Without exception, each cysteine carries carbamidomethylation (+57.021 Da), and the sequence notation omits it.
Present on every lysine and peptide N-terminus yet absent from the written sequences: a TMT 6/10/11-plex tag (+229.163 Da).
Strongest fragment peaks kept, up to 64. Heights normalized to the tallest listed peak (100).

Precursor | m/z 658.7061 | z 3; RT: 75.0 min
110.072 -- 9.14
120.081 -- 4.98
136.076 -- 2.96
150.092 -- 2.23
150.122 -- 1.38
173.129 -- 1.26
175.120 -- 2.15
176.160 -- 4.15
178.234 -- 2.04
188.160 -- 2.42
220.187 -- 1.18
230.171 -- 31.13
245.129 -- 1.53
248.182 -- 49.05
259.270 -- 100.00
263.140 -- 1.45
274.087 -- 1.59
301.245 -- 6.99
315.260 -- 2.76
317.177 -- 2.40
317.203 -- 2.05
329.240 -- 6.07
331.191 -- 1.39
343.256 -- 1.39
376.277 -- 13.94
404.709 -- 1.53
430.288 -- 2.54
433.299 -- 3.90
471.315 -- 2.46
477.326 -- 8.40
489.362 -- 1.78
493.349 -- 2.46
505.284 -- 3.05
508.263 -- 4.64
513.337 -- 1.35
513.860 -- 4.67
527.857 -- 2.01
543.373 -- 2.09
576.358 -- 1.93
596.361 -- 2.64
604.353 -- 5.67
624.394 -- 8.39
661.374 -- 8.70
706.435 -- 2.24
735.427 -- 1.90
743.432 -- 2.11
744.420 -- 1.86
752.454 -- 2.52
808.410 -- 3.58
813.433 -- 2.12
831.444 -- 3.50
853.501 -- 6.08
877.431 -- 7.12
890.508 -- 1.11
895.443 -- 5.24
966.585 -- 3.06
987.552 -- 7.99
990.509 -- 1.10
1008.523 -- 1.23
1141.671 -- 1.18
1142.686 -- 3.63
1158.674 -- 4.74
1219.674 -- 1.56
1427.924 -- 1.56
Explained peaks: 376.277 -> y1 +K, 477.326 -> y2 +T, 624.394 -> y3 +F, 752.454 -> y4 +Q, 853.501 -> y5 +T, 966.585 -> y6 +L, 317.203 -> b1 +S, 505.284 -> b3 +ST, 604.353 -> b4 +V, 661.374 -> b5 +G, 808.410 -> b6 +M(+15.99), 895.443 -> b7 +S, 1008.523 -> b8 +I, 831.444 -> b7-CH4SO, 877.431 -> b7-H2O, 990.509 -> b8-H2O, 576.358 -> a4, 987.552 -> prec^2+, 120.081 -> Imm-F, 230.171 -> cleaved tag
Proposed sequence: SSTVGM(+15.99)SILTQFTK [99%]
Modified residues: oxidation on M6; Chemical formula: C81[13C]8H150N18[15N]2O27S; Error: +2.8 ppm; Matched intensity: 33%; Cleavages seen: 12 of 13; Source protein: Imidazole glycerol phosphate synthase subunit HisH (hisH, O34565); Residues: 190-203; Taxon: Bacillus subtilis; Measured neutral mass: 1973.096 Da; Residues the ladder does not order: S2-T3

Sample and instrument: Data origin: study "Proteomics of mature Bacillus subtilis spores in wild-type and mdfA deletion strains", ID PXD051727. Biological source: Bacillus subtilis PY79. The digesting enzyme was trypsin. Acquired on Orbitrap Fusion.